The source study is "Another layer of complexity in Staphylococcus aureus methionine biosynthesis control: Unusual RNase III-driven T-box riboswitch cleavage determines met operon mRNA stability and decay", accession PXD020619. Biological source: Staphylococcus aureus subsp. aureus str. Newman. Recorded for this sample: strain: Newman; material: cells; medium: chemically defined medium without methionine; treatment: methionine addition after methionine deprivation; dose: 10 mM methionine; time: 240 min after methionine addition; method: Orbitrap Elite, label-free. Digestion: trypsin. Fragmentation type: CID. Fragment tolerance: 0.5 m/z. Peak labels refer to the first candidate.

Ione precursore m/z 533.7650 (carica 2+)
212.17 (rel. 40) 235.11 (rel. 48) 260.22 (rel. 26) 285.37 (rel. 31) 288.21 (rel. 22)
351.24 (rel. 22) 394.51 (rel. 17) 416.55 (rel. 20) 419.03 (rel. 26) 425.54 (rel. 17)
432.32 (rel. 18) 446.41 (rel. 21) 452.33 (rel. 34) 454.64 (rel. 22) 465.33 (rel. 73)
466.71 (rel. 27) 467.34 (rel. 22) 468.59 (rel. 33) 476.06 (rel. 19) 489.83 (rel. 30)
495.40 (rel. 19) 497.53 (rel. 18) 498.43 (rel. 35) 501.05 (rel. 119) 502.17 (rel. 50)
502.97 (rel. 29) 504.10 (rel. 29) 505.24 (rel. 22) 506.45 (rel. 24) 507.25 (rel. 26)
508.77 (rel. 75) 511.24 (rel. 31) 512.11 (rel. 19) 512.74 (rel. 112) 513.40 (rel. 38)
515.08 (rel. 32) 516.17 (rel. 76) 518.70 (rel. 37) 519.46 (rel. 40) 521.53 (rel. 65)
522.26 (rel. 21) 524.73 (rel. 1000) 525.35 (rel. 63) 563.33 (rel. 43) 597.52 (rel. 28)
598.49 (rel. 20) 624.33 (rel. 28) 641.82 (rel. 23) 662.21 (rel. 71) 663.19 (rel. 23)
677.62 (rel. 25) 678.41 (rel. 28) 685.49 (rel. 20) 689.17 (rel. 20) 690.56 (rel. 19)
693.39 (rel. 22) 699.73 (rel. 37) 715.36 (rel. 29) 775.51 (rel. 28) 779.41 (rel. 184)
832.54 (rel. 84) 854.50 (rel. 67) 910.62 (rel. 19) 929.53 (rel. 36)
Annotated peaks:
  563.33 y5
  678.41 y6 +D
  779.41 y7 +T
  288.21 b2 +[Carbamidomethyl]-VM
  260.22 a2
  524.73 prec-H2O²⁺
Interpretation: [Carbamidomethyl]-VMTDPYVGK
ID confidence: 0.50